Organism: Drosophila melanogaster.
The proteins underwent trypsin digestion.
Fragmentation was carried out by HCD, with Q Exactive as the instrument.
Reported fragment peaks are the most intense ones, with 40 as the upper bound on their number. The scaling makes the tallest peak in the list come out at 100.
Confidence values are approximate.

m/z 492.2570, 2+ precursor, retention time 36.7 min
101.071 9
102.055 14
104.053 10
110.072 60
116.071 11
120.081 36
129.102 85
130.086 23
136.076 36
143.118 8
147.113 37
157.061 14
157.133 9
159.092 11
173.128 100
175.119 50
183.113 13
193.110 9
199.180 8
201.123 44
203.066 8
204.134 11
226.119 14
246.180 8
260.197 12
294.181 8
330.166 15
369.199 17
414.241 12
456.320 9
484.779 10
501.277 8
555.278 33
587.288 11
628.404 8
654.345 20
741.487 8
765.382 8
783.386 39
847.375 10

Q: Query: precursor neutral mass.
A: With 1.00728 as the proton mass, (m/z − 1.00728) × 2 = 982.499 Da.

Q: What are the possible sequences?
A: SIEVWGHR
Estimated confidence: 0.99
Runners-up: none in contention

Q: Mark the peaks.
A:
- 102.06: Imm-E
- 110.07: Imm-H
- 159.09: Imm-W
- 173.13: a2
- 175.12: y1
- 183.11: b2-H2O
- 201.12: b2
- 330.17: b3
- 369.20: y3
- 555.28: y4
- 654.35: y5
- 765.38: y6-H2O
- 783.39: y6

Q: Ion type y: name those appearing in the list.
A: y1, y3, y4, y5 and y6.

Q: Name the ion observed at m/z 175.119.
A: The annotation at m/z 175.119 is y1, which stands for the last residue (R), charge 1+.